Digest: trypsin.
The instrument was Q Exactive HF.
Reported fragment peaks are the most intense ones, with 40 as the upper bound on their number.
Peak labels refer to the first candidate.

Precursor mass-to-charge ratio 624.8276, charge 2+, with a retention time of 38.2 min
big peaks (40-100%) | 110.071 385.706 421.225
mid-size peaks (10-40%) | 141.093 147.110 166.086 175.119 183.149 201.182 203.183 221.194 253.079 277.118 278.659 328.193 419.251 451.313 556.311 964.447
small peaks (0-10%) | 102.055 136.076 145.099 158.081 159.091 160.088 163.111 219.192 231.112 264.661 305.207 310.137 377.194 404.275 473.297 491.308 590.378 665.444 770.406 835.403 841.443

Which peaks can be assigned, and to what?
166.086 is y1; 419.251 is b1; 556.311 is b2; 770.406 is b4; 385.706 is b4++; 841.443 is b5; 421.225 is b5++; 277.118 is y2-H2O; 377.194 is b4-NH3++; 102.055 is imm. E; 110.071 is imm. H

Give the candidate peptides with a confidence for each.
[iTRAQ8plex]-NHVDAIEF (probable, 95%)

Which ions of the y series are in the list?
y1.

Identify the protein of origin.
Aldehyde dehydrogenase family 3 member B1 (C7M84_003618, A0A3R7MAU3), residues 422 to 429.